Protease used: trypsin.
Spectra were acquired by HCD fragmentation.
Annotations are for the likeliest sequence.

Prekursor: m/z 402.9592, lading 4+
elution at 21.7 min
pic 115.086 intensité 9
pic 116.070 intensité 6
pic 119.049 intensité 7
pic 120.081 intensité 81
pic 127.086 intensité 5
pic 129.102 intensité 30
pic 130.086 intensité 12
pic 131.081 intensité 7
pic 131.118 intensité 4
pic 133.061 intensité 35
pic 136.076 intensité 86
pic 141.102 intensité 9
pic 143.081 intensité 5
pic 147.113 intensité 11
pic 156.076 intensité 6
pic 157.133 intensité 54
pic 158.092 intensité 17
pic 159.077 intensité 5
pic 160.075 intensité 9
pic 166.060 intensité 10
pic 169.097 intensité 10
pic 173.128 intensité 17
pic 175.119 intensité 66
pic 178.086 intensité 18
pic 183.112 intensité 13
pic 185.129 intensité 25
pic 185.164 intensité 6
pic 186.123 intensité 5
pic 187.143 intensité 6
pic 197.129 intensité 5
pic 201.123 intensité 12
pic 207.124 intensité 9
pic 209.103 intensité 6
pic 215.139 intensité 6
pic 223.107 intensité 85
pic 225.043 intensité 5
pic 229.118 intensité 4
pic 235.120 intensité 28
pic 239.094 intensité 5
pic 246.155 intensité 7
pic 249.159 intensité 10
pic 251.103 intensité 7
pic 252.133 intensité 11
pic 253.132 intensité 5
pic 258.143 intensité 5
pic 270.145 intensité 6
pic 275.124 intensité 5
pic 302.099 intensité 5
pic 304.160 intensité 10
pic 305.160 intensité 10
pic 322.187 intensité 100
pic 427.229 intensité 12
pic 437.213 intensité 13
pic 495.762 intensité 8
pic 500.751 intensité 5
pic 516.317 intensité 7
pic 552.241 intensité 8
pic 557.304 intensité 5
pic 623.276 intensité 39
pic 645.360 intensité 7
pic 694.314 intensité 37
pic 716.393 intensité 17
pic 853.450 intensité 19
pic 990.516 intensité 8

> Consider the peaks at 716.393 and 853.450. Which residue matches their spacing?
Gap of 137.057 observed, consistent with residue mass 137.059 for histidine (H).

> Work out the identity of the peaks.
175.12 (y_1), 304.16 (y_2), 516.32 (y_4), 645.36 (y_5), 716.39 (y_6), 853.45 (y_7), 427.23 (y_7++), 990.52 (y_8), 495.76 (y_8++), 251.10 (b_2), 158.09 (y_1-NH3), 223.11 (a_2), 136.08 (immonium Y)

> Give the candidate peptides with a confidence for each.
- SYLSAPHHAELVER	0.99

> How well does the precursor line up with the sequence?
The m/z should be 402.9587 in theory, so the error is +1.3 ppm.

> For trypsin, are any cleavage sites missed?
No, none.